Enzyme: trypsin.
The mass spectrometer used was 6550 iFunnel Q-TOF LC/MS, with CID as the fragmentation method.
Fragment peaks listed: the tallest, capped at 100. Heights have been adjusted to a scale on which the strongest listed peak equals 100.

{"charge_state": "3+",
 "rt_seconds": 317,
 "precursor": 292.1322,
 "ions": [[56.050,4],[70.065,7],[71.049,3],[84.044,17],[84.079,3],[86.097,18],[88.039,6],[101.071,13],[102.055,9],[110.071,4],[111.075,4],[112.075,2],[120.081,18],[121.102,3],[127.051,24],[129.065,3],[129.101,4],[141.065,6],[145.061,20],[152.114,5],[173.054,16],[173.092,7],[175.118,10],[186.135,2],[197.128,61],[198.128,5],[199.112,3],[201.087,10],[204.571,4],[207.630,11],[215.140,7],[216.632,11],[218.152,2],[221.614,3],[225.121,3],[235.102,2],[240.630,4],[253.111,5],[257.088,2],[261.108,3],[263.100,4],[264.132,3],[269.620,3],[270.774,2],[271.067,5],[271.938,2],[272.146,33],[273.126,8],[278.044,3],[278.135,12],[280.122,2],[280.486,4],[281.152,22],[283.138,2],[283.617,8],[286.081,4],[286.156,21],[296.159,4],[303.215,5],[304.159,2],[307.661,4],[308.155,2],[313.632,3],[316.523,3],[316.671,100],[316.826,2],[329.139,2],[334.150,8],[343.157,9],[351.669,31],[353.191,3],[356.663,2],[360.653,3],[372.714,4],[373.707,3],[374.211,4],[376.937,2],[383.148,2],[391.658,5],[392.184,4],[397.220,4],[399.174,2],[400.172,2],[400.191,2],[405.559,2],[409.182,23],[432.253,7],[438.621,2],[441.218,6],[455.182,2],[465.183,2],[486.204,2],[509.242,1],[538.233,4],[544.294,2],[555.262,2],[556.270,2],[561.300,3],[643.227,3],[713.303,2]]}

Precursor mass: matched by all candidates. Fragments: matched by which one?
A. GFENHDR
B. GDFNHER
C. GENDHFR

Answer: B (GDFNHER). The counts of b and y ions that match are 2 for A, 8 for B and 2 for C.

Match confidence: 0.99
Marked peaks: {"175.118": "y1", "304.159": "y2", "441.218": "y3", "555.262": "y4", "278.135": "y4++", "351.669": "y5++", "409.182": "y6++", "273.126": "y6+++", "173.054": "b2", "538.233": "y4-NH3", "269.620": "y4-NH3++", "343.157": "y5-NH3++", "400.172": "y6-H2O++", "145.061": "a2", "399.174": "int. FNH", "84.044": "Imm-E-H2O", "88.039": "Imm-D", "102.055": "Imm-E", "110.071": "Imm-H", "120.081": "Imm-F"}